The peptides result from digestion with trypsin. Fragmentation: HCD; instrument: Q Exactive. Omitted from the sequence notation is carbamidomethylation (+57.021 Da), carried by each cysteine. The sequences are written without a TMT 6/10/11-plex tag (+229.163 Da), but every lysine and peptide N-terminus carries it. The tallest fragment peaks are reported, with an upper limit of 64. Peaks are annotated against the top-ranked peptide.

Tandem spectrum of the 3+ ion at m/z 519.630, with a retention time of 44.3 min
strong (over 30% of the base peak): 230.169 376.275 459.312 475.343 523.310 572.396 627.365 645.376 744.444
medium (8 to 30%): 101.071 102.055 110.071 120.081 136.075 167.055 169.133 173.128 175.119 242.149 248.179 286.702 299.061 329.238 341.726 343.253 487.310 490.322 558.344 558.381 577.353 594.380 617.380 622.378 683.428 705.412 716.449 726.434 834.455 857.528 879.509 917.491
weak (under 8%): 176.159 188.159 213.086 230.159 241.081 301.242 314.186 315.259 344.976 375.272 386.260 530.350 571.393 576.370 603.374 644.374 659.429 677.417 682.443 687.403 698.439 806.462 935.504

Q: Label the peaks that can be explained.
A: 376.275 y1+; 523.310 y2+; 622.378 y3+; 343.253 b1+; 490.322 b2+; 577.353 b3+; 705.412 b4+; 834.455 b5+; 935.504 b6+; 459.312 y2-CH4SO+; 558.381 y3-CH4SO+; 659.429 y4-CH4SO+; 687.403 b4-H2O+; 917.491 b6-H2O+; 315.259 a1+; 677.417 a4+; 806.462 a5+; 101.071 imm. Q; 102.055 imm. E; 120.081 imm. F; 230.169 whole tag

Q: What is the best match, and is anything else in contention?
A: LFSQETVM(ox)K (confidence 99%)
Likely interfering peptide: VGTASVLQPVK [z=3] - 386.260 b2+; 475.343 y2+; 487.310 b3+; 558.344 b4+; 572.396 y3+; 645.376 b5+; 744.444 b6+; 857.528 b7+